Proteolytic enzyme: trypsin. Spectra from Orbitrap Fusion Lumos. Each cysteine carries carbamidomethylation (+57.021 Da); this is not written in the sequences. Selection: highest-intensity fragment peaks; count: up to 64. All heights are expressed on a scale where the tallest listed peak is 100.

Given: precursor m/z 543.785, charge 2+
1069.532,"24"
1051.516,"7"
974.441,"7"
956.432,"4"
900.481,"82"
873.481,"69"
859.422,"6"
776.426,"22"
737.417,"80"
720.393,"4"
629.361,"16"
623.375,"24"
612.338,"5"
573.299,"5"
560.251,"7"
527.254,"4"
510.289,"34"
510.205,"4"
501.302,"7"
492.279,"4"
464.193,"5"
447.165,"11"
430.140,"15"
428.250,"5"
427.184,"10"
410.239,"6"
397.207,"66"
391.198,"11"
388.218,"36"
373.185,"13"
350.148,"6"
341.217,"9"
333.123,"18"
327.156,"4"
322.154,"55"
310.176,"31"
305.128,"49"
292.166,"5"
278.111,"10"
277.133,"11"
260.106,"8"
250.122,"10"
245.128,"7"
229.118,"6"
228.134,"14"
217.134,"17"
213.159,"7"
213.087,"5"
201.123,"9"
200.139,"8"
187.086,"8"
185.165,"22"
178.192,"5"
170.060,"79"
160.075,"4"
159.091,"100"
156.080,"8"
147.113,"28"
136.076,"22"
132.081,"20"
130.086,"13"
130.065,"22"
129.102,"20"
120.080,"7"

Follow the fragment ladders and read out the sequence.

With m/z 543.785 and charge 2+, the precursor has a neutral mass of 1085.555 Da.

Reading the y ions from the C-terminus, with water plus a proton (19.018) as the start:
y1 147.113: +128.095 = K
y2 310.176: +163.063 = Y
y3 397.207: +87.031 = S
y4 510.289: +113.082 = L/I
y5 623.375: +113.086 = L/I
y6 737.417: +114.042 = N
y7 900.481: +163.064 = Y
Step from the last y ion to MH+: 186.08 = W

b series, read from the N-terminus, starting from a proton (1.007):
b2 350.148: +349.141 = possibly W + Y (order not shown)
b3 464.193: +114.045 = N

WYNLLSYK matches; calculated mass 1085.555 Da. These steps cannot tell L from I.

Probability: 99%
Peak identities: 147.113 (y1+), 310.176 (y2+), 397.207 (y3+), 510.289 (y4+), 623.375 (y5+), 737.417 (y6+), 900.481 (y7+), 350.148 (b2+), 464.193 (b3+), 129.102 (y1-H2O+), 130.086 (y1-NH3+), 292.166 (y2-H2O+), 492.279 (y4-H2O+), 720.393 (y6-NH3+), 447.165 (b3-NH3+), 560.251 (b4-NH3+), 322.154 (a2+), 200.139 (int NL-CO), 201.123 (int LS), 228.134 (int NL), 278.111 (int YN), 341.217 (int NLL), 391.198 (int YNL), 428.250 (int NLLS), 136.076 (imm Y), 159.091 (imm W)